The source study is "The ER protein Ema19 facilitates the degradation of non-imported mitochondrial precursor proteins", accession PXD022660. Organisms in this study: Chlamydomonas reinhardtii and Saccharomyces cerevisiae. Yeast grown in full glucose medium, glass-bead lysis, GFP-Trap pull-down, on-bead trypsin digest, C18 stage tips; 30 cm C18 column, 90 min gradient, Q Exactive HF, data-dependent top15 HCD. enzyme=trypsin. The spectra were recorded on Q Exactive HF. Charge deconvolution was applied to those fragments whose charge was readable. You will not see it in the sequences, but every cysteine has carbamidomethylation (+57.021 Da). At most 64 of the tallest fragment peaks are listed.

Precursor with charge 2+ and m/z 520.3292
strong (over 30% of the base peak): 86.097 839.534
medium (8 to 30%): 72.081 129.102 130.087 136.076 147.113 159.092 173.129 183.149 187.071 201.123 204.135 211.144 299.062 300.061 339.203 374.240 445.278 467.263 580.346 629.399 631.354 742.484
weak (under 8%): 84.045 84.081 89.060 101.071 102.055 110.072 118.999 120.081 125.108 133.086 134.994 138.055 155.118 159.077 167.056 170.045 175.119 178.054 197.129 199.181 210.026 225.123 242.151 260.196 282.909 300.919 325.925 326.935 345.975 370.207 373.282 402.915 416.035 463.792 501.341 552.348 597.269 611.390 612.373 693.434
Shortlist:
1. LSPLQQLLK: very high
Modifications: none; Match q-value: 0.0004; Protein match: Inositol phosphosphingolipids phospholipase C (ISC1, P40015); Residues: 269-277; Species: Saccharomyces cerevisiae; Neutral mass: 1038.644 Da; Order taken from the database: none
Fragment annotation: y1+ 147.113 | y2+ 260.196 | y3+ 373.282 | y4+ 501.341 | y5+ 629.399 | y6+ 742.484 | y7+ 839.534 | y8++ 463.792 | b2+ 201.123 | y1-H2O+ 129.102 | y1-NH3+ 130.087 | y5-NH3+ 612.373 | a2+ 173.129 | int(PL-CO) 183.149 | int(PL) 211.144 | int(LQ) 242.151 | int(PLQ) 339.203 | int(LQQ) 370.207 | int(PLQQ) 467.263 | int(PLQQL) 580.346 | int(PLQQLL) 693.434 | imm(Q-NH3) 84.045 | imm(K-NH3) 84.081 | imm(L/I) 86.097 | imm(Q) 101.071